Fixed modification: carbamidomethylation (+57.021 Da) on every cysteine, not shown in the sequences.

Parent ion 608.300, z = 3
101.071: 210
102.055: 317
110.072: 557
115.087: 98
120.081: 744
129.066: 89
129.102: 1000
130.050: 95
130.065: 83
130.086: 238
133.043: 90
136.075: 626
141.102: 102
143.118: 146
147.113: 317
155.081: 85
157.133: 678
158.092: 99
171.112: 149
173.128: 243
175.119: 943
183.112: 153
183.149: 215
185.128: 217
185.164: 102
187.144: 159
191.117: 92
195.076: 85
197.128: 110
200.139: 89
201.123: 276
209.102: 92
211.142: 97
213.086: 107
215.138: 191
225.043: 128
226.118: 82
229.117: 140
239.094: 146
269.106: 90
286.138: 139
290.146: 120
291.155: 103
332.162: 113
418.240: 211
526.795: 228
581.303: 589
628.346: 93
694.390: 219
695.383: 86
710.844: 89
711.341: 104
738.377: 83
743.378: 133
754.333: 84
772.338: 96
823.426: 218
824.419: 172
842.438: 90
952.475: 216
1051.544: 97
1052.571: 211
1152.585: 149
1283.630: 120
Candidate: AIM(+15.99)AHMTVEEIYKDR
ID confidence: 99%
Modifications: oxidation on M3 | Theoretical neutral mass: 1821.8753 Da | Bond coverage: 13 of 14 | From protein: Flotillin-1 (FLOT1, O75955) | Taxon: Homo sapiens | Precursor neutral mass: 1821.878 Da | Stretches of unproven order: A1-I2
Explained peaks: 102.055 [immonium E], 110.072 [immonium H], 136.075 [immonium Y], 157.133 [a2+], 158.092 [y1-NH3+], 173.128 [int. TV-CO], 175.119 [y1+], 183.112 [int. TV-H2O], 185.128 [b2+], 201.123 [int. TV], 209.102 [int. AH], 229.117 [int. VE], 269.106 [int. HM], 290.146 [y2+], 291.155 [y4++], 332.162 [b3+], 418.240 [y3+], 581.303 [y4+], 694.390 [y5+], 710.844 [y11++], 711.341 [y11++ isotope], 754.333 [b7-H2O+], 772.338 [b7+], 823.426 [y6+], 952.475 [y7+], 1051.544 [y8+], 1152.585 [y9+], 1283.630 [y10+]

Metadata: Sample from Homo sapiens. Nuclear protein extracts of untreated PBMCs, split into four fractions, digested and analysed by LC-MS/MS on a Q Exactive high-resolution mass spectrometer. The sample: material: peripheral blood mononuclear cells; treatment: untreated control; extract: nuclear proteins; method: Q Exactive LC-MS/MS. The digest was prepared with trypsin. Spectra were acquired by HCD fragmentation.